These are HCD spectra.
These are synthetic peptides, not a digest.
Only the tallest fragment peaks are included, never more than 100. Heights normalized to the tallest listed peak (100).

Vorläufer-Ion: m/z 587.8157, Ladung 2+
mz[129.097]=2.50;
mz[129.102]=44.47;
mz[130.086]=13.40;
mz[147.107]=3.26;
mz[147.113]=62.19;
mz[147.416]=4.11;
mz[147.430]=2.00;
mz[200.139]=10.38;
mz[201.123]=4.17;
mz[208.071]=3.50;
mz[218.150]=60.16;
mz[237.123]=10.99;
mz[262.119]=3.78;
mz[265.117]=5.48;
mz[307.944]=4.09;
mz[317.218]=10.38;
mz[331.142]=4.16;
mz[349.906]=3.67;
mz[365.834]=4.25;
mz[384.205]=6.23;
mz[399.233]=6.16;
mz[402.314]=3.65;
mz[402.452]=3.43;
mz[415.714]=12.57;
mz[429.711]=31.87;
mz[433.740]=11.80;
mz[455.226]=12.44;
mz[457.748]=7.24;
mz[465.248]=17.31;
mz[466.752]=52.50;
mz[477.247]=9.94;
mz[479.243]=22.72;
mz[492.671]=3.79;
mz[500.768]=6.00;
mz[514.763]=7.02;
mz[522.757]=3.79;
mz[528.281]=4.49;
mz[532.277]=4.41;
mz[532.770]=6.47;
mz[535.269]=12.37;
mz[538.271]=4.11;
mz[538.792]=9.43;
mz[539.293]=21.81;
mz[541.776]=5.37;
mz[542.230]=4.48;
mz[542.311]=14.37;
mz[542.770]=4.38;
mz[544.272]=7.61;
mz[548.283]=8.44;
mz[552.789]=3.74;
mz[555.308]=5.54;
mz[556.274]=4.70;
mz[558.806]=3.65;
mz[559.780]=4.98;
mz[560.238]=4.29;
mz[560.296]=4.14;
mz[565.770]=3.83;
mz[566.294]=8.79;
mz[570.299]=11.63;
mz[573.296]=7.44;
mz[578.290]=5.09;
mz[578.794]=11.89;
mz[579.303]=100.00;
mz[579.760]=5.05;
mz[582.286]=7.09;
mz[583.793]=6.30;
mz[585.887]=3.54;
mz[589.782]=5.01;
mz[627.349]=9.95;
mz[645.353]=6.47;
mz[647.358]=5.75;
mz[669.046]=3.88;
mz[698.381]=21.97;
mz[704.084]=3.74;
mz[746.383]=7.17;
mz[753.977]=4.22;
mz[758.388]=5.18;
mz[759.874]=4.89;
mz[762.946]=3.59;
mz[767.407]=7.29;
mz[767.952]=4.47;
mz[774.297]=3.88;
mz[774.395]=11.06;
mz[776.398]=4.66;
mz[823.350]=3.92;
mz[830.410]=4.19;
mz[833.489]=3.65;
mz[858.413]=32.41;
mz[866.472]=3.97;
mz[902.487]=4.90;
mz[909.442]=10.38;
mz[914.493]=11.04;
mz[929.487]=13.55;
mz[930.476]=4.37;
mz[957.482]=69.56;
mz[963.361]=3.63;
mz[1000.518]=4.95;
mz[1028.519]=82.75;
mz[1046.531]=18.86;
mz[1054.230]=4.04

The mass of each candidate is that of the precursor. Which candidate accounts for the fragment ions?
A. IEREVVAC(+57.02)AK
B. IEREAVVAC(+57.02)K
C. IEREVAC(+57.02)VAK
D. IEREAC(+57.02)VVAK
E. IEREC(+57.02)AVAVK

Choice C (IEREVAC(+57.02)VAK).

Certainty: secure
Peak identities:
y(1)-H2O 129.102
y(1)-NH3 130.086
y(1) 147.113
y(2)-H2O 200.139
y(2)-NH3 201.123
y(2) 218.150
y(3) 317.218
VAC(+57.02) internal 331.142
b(3) 399.233
b(7)++ 429.711
y(8)-H2O++ 457.748
y(8)++ 466.752
y(4) 477.247
b(8)++ 479.243
b(9)++ 514.763
y(9)-NH3++ 522.757
b(4) 528.281
y(5) 548.283
precursor-NH3++ 579.303
b(5) 627.349
y(6) 647.358
b(6) 698.381
y(7)-H2O 758.388
y(7) 776.398
b(7) 858.413
y(8)-H2O 914.493
a(8) 929.487
b(8) 957.482
a(9) 1000.518
b(9) 1028.519